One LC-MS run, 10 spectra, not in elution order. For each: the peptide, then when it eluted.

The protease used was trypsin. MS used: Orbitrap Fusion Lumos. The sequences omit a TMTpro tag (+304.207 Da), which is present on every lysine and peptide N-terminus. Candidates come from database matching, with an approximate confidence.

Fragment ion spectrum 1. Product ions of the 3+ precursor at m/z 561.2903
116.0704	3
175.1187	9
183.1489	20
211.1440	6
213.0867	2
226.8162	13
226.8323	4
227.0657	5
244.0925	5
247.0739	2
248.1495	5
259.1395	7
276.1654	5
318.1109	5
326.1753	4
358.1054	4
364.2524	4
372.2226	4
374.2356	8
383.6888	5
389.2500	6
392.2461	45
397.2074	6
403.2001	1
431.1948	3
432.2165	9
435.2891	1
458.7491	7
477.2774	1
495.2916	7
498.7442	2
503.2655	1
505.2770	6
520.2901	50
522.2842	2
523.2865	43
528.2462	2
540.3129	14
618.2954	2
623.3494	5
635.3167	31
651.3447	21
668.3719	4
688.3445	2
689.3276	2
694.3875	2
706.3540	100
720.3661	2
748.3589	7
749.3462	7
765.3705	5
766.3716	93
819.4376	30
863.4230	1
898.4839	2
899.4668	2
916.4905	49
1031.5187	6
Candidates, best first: {"SMQDPIADMLTR": 0.99}
Annotation: 175.1187 [y(1)], 276.1654 [y(2)], 389.2500 [y(3)], 520.2901 [y(4)], 635.3167 [y(5)], 706.3540 [y(6)], 819.4376 [y(7)], 916.4905 [y(8)], 458.7491 [y(8)++], 1031.5187 [y(9)], 392.2461 [b(1)], 523.2865 [b(2)], 651.3447 [b(3)], 766.3716 [b(4)], 863.4230 [b(5)], 259.1395 [y(2)-NH3], 372.2226 [y(3)-NH3], 503.2655 [y(4)-NH3], 618.2954 [y(5)-NH3], 688.3445 [y(6)-H2O], 689.3276 [y(6)-NH3], 898.4839 [y(8)-H2O], 899.4668 [y(8)-NH3], 505.2770 [b(2)-H2O], 748.3589 [b(4)-H2O], 749.3462 [b(4)-NH3], 364.2524 [a(1)], 495.2916 [a(2)], 623.3494 [a(3)], 183.1489 [internal PI-CO], 211.1440 [internal PI], 213.0867 [internal DP], 244.0925 [internal QD], 247.0739 [internal DM], 318.1109 [internal ADM], 397.2074 [internal DPIA], 431.1948 [internal IADM], 528.2462 [internal PIADM]
RT (min): 79.8

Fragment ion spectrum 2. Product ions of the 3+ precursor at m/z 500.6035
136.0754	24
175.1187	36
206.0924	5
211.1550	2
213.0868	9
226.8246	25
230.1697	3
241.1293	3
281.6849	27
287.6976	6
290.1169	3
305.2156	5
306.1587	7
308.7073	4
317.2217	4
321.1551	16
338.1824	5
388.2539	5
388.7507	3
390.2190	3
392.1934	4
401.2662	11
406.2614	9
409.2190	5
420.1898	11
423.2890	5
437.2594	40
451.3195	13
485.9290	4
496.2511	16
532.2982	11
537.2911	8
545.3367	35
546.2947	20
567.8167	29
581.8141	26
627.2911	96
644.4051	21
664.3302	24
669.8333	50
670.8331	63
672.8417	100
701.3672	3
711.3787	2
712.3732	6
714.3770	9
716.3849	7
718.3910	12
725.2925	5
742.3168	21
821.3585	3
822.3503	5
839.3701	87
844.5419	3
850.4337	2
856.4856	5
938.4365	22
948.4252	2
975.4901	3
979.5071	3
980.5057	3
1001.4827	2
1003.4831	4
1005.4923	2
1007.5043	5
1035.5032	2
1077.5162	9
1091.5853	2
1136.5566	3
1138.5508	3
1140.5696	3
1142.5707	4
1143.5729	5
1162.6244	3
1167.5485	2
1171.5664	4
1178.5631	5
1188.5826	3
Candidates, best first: {"TRVPDMSAYR": 0.99}
Annotation: 175.1187 [y(1)], 338.1824 [y(2)], 409.2190 [y(3)], 496.2511 [y(4)], 627.2911 [y(5)], 742.3168 [y(6)], 839.3701 [y(7)], 420.1898 [y(7)++], 938.4365 [y(8)], 406.2614 [b(1)], 281.6849 [b(2)++], 437.2594 [b(5)++], 1091.5853 [b(7)], 546.2947 [b(7)++], 1162.6244 [b(8)], 581.8141 [b(8)++], 321.1551 [y(2)-NH3], 392.1934 [y(3)-NH3], 725.2925 [y(6)-NH3], 821.3585 [y(7)-H2O], 822.3503 [y(7)-NH3], 1077.5162 [y(9)-NH3], 545.3367 [b(2)-NH3], 644.4051 [b(3)-NH3], 856.4856 [b(5)-NH3], 537.2911 [b(7)-H2O++], 213.0868 [internal PD], 290.1169 [internal MSA], 136.0754 [Imm-Y], 305.2156 [tag ion]
RT (min): 45.9

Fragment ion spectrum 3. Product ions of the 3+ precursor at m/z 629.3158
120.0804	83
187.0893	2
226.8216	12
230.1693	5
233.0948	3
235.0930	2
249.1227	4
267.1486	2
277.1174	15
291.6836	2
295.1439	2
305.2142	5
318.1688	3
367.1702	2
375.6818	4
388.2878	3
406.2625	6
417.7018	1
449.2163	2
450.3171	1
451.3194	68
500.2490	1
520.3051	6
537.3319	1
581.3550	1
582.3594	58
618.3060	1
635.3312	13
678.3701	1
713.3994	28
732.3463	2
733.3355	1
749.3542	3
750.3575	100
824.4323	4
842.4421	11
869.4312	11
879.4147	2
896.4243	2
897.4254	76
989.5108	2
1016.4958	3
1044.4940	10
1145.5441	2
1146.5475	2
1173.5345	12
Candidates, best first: {"TNDDFFEMMK": 0.99}
Annotation: 451.3194 [y(1)], 582.3594 [y(2)], 291.6836 [y(2)++], 713.3994 [y(3)], 842.4421 [y(4)], 989.5108 [y(5)], 406.2625 [b(1)], 520.3051 [b(2)], 635.3312 [b(3)], 750.3575 [b(4)], 897.4254 [b(5)], 1044.4940 [b(6)], 1173.5345 [b(7)], 824.4323 [y(4)-H2O], 618.3060 [b(3)-NH3], 732.3463 [b(4)-H2O], 733.3355 [b(4)-NH3], 879.4147 [b(5)-H2O], 869.4312 [a(5)], 1016.4958 [a(6)], 1145.5441 [a(7)], 249.1227 [internal FE-CO], 267.1486 [internal FF-CO], 277.1174 [internal FE], 295.1439 [internal FF], 120.0804 [Imm-F], 305.2142 [tag ion], 1146.5475 [a(7) isotope]
RT (min): 82.9

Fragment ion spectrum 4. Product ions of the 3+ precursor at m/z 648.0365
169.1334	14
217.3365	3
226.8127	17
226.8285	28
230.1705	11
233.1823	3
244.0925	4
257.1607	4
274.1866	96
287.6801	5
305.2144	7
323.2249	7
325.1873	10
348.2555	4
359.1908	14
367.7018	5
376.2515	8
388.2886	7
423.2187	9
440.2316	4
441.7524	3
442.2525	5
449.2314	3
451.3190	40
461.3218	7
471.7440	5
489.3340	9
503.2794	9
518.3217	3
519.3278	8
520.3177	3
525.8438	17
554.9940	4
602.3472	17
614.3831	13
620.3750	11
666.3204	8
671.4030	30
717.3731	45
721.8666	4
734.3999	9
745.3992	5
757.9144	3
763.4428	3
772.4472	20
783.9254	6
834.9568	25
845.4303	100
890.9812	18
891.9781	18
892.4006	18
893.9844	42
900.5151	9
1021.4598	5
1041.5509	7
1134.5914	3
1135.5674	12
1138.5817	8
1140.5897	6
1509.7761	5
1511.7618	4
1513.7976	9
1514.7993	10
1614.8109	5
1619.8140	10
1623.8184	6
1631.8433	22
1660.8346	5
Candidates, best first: {"ALKEPENYDVR": 0.95}
Annotation: 274.1866 [y(2)], 666.3204 [y(5)], 1021.4598 [y(8)], 783.9254 [y(10)++], 376.2515 [b(1)], 489.3340 [b(2)], 461.3218 [b(3)++], 525.8438 [b(4)++], 834.9568 [b(9)++], 257.1607 [y(2)-NH3], 348.2555 [a(1)], 305.2144 [tag ion]
RT (min): 50.9

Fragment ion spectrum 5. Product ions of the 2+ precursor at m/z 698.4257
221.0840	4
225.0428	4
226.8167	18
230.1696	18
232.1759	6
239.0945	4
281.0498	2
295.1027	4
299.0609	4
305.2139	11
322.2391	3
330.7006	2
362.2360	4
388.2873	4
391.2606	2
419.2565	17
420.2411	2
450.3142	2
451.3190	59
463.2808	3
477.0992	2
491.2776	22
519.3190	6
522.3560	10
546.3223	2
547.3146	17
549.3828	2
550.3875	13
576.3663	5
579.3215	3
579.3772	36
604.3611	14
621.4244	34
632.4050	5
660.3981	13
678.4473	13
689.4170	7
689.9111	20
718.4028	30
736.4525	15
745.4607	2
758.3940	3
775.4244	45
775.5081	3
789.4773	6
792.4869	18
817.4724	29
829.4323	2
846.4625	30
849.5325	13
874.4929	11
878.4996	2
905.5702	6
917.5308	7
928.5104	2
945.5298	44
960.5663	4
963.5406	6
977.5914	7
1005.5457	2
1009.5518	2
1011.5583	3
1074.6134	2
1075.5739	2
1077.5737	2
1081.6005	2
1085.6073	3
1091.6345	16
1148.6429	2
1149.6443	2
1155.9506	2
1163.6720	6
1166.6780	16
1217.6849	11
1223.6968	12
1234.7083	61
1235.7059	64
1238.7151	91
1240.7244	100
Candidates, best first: {"GEINVGAK": 0.95}
Annotation: 451.3190 [y(1)], 522.3560 [y(2)], 579.3772 [y(3)], 678.4473 [y(4)], 792.4869 [y(5)], 905.5702 [y(6)], 362.2360 [b(1)], 491.2776 [b(2)], 604.3611 [b(3)], 718.4028 [b(4)], 817.4724 [b(5)], 874.4929 [b(6)], 945.5298 [b(7)], 928.5104 [b(7)-NH3], 463.2808 [a(2)], 576.3663 [a(3)], 789.4773 [a(5)], 917.5308 [a(7)], 689.4170 [parent-H2O++], 689.9111 [parent-NH3++], 305.2139 [tag ion]
Apparently also in the isolation window: NQLDAVK [z=2] - 547.3146 [b(2)], 550.3875 [y(2)], 621.4244 [y(3)], 660.3981 [b(3)], 736.4525 [y(4)], 775.4244 [b(4)], 846.4625 [b(5)], 849.5325 [y(5)], 977.5914 [y(6)]
RT (min): 50.3

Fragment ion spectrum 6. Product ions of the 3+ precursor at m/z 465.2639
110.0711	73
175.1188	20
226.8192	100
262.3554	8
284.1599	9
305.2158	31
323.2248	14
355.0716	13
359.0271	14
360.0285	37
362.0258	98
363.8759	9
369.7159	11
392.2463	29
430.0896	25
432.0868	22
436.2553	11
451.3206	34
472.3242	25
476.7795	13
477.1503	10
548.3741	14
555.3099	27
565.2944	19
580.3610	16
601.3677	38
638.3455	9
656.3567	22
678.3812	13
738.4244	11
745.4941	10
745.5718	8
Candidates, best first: {"SYTHELIAR": 0.99}
Annotation: 175.1188 [y(1)], 472.3242 [y(4)], 601.3677 [y(5)], 738.4244 [y(6)], 369.7159 [y(6)++], 392.2463 [b(1)], 555.3099 [b(2)], 656.3567 [b(3)], 638.3455 [b(3)-H2O], 110.0711 [Imm-H], 305.2158 [tag ion]
RT (min): 44.8

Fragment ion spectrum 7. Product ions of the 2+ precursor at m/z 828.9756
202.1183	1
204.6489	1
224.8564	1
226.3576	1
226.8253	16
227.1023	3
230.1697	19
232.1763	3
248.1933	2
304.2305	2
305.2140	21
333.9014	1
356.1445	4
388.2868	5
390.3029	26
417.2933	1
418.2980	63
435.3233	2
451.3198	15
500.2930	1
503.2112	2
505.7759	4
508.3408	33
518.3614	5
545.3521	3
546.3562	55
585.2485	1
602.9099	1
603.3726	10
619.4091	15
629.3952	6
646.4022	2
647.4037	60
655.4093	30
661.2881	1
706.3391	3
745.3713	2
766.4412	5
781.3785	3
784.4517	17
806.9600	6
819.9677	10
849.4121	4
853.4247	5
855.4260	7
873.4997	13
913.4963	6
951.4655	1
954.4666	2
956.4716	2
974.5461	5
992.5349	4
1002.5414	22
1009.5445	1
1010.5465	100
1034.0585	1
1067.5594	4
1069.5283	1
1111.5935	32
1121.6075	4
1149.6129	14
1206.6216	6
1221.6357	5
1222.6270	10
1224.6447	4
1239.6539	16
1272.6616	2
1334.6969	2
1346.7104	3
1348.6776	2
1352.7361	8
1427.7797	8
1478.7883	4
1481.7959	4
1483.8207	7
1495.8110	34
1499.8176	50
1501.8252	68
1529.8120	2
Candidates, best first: {"LQTPEEFGK": 0.99}
Annotation: 451.3198 [y(1)], 508.3408 [y(2)], 655.4093 [y(3)], 784.4517 [y(4)], 913.4963 [y(5)], 1010.5465 [y(6)], 505.7759 [y(6)++], 1111.5935 [y(7)], 1239.6539 [y(8)], 418.2980 [b(1)], 546.3562 [b(2)], 647.4037 [b(3)], 873.4997 [b(5)], 1002.5414 [b(6)], 1149.6129 [b(7)], 1206.6216 [b(8)], 766.4412 [y(4)-H2O], 992.5349 [y(6)-H2O], 1221.6357 [y(8)-H2O], 1222.6270 [y(8)-NH3], 629.3952 [b(3)-H2O], 390.3029 [a(1)], 518.3614 [a(2)], 619.4091 [a(3)], 974.5461 [a(6)], 1121.6075 [a(7)], 819.9677 [parent-H2O++], 227.1023 [internal PE], 356.1445 [internal PEE], 503.2112 [internal PEEF], 305.2140 [tag ion]
RT (min): 63.2

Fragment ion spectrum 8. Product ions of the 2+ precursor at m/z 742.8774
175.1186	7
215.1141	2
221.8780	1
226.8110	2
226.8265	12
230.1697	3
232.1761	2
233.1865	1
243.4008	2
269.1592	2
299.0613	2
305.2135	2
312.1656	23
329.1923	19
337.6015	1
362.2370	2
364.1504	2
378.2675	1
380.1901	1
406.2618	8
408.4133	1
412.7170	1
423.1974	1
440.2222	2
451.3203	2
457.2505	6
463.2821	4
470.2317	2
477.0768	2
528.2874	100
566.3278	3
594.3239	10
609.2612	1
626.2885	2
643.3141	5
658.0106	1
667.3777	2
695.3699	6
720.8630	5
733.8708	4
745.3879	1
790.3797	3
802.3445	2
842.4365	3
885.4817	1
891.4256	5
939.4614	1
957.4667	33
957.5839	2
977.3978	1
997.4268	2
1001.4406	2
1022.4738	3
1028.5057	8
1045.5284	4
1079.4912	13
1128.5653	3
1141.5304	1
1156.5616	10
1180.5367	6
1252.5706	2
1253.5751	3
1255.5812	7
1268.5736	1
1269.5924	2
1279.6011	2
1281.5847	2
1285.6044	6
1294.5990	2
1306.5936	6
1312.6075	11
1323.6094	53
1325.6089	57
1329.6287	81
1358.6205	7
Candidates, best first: {"TGMTFDAQPGR": 0.99}
Annotation: 175.1186 [y(1)], 329.1923 [y(3)], 457.2505 [y(4)], 528.2874 [y(5)], 643.3141 [y(6)], 790.3797 [y(7)], 891.4256 [y(8)], 1022.4738 [y(9)], 1079.4912 [y(10)], 406.2618 [b(1)], 463.2821 [b(2)], 594.3239 [b(3)], 695.3699 [b(4)], 842.4365 [b(5)], 957.4667 [b(6)], 1028.5057 [b(7)], 1156.5616 [b(8)], 215.1141 [y(2)-NH3], 312.1656 [y(3)-NH3], 440.2222 [y(4)-NH3], 626.2885 [y(6)-NH3], 939.4614 [b(6)-H2O], 378.2675 [a(1)], 566.3278 [a(3)], 667.3777 [a(4)], 1128.5653 [a(8)], 733.8708 [parent-H2O++], 364.1504 [internal TFD], 305.2135 [tag ion]
RT (min): 50.9

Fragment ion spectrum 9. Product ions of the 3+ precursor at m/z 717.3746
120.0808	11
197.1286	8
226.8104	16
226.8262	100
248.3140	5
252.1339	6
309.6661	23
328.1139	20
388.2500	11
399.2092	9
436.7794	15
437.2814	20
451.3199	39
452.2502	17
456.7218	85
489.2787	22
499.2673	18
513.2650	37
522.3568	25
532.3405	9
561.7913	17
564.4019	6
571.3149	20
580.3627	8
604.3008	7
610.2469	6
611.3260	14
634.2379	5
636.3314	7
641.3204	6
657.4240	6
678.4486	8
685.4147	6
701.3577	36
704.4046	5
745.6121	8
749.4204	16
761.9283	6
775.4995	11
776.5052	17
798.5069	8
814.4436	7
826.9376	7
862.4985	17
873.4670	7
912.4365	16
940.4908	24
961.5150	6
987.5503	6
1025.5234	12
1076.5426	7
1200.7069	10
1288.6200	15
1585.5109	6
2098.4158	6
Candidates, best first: {"M(+15.99)PSLLPDDFIPDVNTR": 0.99}
Annotation: 489.2787 [y(4)], 604.3008 [y(5)], 701.3577 [y(6)], 814.4436 [y(7)], 961.5150 [y(8)], 1076.5426 [y(9)], 1288.6200 [y(11)], 452.2502 [b(1)], 636.3314 [b(3)], 749.4204 [b(4)], 862.4985 [b(5)], 399.2092 [y(7)-NH3++], 798.5069 [b(5)-CH4SO], 328.1139 [internal PDD], 120.0808 [Imm-F]
RT (min): 84.8

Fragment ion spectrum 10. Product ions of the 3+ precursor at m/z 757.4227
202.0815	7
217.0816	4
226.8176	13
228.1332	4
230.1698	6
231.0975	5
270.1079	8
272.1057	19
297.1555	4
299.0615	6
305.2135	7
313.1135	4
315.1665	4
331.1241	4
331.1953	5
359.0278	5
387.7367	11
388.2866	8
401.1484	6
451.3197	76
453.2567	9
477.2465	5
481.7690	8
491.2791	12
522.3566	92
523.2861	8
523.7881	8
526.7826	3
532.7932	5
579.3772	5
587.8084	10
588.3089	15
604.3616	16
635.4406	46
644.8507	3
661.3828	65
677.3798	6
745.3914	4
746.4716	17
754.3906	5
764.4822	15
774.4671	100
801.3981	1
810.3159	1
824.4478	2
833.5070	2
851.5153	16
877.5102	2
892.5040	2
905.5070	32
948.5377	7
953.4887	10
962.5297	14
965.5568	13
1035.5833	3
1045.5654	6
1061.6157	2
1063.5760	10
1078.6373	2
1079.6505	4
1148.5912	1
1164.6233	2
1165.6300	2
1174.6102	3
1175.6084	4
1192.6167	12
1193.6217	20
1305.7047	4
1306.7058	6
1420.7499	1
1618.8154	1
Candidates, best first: {"GELGIMGTELNSELAK": 0.99}
Annotation: 451.3197 [y(1)], 522.3566 [y(2)], 635.4406 [y(3)], 764.4822 [y(4)], 851.5153 [y(5)], 965.5568 [y(6)], 1078.6373 [y(7)], 491.2791 [b(2)], 604.3616 [b(3)], 661.3828 [b(4)], 774.4671 [b(5)], 905.5070 [b(6)], 962.5297 [b(7)], 1063.5760 [b(8)], 1192.6167 [b(9)], 1305.7047 [b(10)], 746.4716 [y(4)-H2O], 833.5070 [y(5)-H2O], 948.5377 [y(6)-NH3], 1061.6157 [y(7)-NH3], 1045.5654 [b(8)-H2O], 1174.6102 [b(9)-H2O], 877.5102 [a(6)], 1035.5833 [a(8)], 1164.6233 [a(9)], 202.0815 [internal NS], 217.0816 [internal SE], 228.1332 [internal LN], 231.0975 [internal TE], 297.1555 [internal LNS-H2O], 313.1135 [internal NSE-H2O], 315.1665 [internal LNS], 331.1241 [internal NSE], 305.2135 [tag ion], 1165.6300 [a(9) isotope], 1175.6084 [b(9)-H2O isotope], 1306.7058 [b(10) isotope]
RT (min): 82.7